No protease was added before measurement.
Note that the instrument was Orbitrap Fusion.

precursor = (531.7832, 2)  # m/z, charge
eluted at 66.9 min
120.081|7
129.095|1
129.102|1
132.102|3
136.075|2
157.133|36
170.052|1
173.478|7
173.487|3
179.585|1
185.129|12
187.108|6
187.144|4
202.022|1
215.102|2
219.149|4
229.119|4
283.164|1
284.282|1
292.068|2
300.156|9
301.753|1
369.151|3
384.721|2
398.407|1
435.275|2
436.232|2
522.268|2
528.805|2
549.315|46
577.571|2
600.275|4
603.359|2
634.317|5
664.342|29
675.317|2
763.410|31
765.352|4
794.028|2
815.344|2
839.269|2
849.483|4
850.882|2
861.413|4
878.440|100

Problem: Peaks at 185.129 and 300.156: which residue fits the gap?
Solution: The interval measures 115.027 and matches aspartate (D), residue mass 115.027.

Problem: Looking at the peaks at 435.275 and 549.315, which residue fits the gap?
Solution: Subtraction gives 114.040, which matches the residue mass of asparagine (N) (114.043).

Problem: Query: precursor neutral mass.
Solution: M = (m/z − 1.00728) × 2 = 1061.552 Da.

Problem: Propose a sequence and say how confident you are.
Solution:
* ALDVDNRFL (confidence 99%)

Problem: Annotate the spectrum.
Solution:
* 120.081 = imm(F)
* 132.102 = y1
* 157.133 = a2
* 185.129 = b2
* 187.108 = internal DV-CO
* 215.102 = internal DV
* 229.119 = internal LD
* 300.156 = b3
* 435.275 = y3
* 549.315 = y4
* 664.342 = y5
* 763.410 = y6
* 861.413 = y7-NH3
* 878.440 = y7

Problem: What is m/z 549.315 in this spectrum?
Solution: m/z 549.315 represents y4, namely the last 4 residues (NRFL), charge 1+.

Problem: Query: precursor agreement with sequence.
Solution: A theoretical m/z of 531.7826 puts the error at +1.2 ppm.

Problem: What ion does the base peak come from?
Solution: The peak at m/z 878.440 is assigned to y7, which represents the last 7 residues (DVDNRFL), charge 1+.

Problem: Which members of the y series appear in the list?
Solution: y1, y3, y4, y5, y6 and y7.